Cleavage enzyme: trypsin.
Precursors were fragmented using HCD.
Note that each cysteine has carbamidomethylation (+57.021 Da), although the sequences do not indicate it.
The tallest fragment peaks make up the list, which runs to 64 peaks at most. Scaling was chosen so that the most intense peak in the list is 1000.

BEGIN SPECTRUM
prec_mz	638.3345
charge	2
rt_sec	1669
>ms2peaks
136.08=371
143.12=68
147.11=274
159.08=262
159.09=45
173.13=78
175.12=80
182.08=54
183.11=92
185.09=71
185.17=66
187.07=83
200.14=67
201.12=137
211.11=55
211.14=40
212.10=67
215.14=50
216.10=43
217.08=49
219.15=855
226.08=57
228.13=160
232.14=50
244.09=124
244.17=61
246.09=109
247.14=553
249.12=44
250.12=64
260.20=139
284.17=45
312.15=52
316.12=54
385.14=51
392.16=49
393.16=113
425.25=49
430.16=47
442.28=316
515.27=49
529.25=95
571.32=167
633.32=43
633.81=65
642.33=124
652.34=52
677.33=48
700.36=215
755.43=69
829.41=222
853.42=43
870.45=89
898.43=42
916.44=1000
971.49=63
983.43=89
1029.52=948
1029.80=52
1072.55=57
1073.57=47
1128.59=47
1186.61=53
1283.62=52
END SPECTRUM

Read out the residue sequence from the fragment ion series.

The neutral mass is 1274.654 Da for the 2+ precursor at m/z 638.3345.

Beginning at water plus a proton (19.018), read the y ions from the C-terminus:
y1 175.12: +156.10 = R
y2 232.14: +57.02 = G
y4 442.28: +210.14 = a gap that could be L/I + P
y5 571.32: +129.04 = E
y6 700.36: +129.04 = E
y7 829.41: +129.05 = E
y8 916.44: +87.03 = S
y9 1029.52: +113.08 = L/I
y10 1128.59: +99.07 = V
Delta (MH+ - last y): 147.07 = F

Sequence with mass gaps: FVLSEEE[210.14]GR. L stands for leucine or isoleucine, which have the same mass.

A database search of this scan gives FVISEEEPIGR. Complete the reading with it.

The gap of 210.14 is PI, calculated 210.137.
Its calculated mass is 1274.651 Da, and the precursor gives 1274.654.

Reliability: 0.99
Labelled peaks:
m/z 916.44: y8+
m/z 1029.52: y9+
m/z 219.15: a2+
m/z 247.14: b2+
m/z 442.28: y4+
m/z 829.41: y7+
m/z 700.36: y6+
m/z 571.32: y5+
m/z 201.12: IS internal
m/z 183.11: IS-H2O internal
m/z 175.12: y1+
m/z 173.13: IS-CO internal
m/z 232.14: y2+
m/z 515.27: y9++
m/z 217.08: SE internal
m/z 425.25: y4-NH3+
m/z 1128.59: y10+
m/z 898.43: y8-H2O+
m/z 211.14: PI internal